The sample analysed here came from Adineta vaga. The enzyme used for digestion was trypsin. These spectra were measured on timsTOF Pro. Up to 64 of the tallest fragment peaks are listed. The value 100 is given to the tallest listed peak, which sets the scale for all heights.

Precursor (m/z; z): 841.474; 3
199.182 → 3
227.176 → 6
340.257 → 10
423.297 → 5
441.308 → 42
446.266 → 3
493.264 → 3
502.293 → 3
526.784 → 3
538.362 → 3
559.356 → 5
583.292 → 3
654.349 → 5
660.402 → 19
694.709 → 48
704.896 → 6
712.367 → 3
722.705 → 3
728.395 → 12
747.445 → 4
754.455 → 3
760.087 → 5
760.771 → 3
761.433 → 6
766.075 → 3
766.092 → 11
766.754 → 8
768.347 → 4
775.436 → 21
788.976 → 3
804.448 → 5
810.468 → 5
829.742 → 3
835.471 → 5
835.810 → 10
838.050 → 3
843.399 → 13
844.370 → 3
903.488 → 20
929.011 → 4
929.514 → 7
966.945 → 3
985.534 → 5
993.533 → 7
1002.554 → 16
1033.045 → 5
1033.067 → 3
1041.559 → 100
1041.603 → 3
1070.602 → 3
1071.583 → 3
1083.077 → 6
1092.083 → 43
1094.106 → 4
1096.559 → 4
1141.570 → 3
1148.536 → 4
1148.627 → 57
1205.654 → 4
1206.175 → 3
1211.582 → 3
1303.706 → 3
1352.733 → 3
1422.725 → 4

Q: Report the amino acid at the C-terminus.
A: The residue is arginine (R).

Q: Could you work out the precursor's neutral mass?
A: By the relation M = (m/z − 1.00728) × 3, M is 2521.400 Da.

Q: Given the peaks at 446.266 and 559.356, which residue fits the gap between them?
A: Gap 113.090: leucine or isoleucine (L/I), residue mass 113.084.

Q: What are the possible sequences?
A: LIITPQSNRPVMGIVQDTLTAVR
Assignment confidence: firm, 99%

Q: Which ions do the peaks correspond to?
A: a2 (199.182) | b2 (227.176) | b3 (340.257) | b4-H2O (423.297) | b4 (441.308) | y4 (446.266) | y9-NH3 2+ (493.264) | b5 (538.362) | y5 (559.356) | int. PQSNR (583.292) | y6 (660.402) | y20 3+ (728.395) | y7 (775.436) | b15 2+ (810.468) | p-H2O 3+ (835.471) | p-NH3 3+ (835.810) | y8 (903.488) | y17 2+ (929.011) | y17 2+ isotope (929.514) | y9-NH3 (985.534) | y9 (1002.554) | y19-NH3 2+ (1033.045) | y19 2+ (1041.559) | y20-H2O 2+ (1083.077) | y20 2+ (1092.083) | y21 2+ (1148.627) | y12 (1303.706)